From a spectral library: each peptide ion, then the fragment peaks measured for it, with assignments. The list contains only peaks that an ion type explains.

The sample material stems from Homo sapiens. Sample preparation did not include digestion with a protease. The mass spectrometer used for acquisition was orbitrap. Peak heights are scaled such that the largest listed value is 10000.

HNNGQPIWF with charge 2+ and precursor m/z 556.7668
(110.07 3563) "imm(H)"
(120.08 7273) "imm(F)"
(159.09 10000) "imm(W)"
(166.09 2045) "y1"
(252.11 1802) "b2"
(276.12 536) "b5²⁺"
(348.14 534) "b3-H2O"
(352.17 679) "y2"
(366.15 575) "b3"
(423.17 801) "b4"
(523.24 659) "a5"
(534.20 1816) "b5-NH3"
(551.23 9692) "b5"
(648.28 744) "b6"
(733.37 1519) "a7"
(744.34 609) "b7-NH3"
(761.37 2067) "b7"
Confidence in the match: high, 99%